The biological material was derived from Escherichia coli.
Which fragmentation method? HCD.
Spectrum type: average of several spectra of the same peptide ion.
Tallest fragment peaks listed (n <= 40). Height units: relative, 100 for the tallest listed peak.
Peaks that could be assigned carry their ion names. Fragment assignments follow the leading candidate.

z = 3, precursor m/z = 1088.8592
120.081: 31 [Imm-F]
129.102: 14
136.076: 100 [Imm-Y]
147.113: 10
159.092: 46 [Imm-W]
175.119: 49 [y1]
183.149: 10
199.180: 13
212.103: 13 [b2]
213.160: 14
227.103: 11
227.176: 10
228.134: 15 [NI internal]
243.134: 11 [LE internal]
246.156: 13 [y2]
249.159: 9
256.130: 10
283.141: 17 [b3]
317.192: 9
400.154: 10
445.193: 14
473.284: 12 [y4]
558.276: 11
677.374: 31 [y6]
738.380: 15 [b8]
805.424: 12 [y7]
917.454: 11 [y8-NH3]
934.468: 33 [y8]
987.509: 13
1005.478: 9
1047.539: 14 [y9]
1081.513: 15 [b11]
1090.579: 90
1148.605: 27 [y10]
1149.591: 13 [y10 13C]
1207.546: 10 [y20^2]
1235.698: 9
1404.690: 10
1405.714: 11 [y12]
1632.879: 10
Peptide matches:
1. NPALEAAALDDIYWGC(cam)VQ(deam)QTLEQGFNIAR (tentative, 50%)
2. NPALEAAALDDIYWGC(cam)VQQ(deam)TLEQGFNIAR (tentative, 50%)
The doubt is over which residue is modified.
Source protein: 3-ketoacyl-CoA thiolase FadA (fadA, P21151)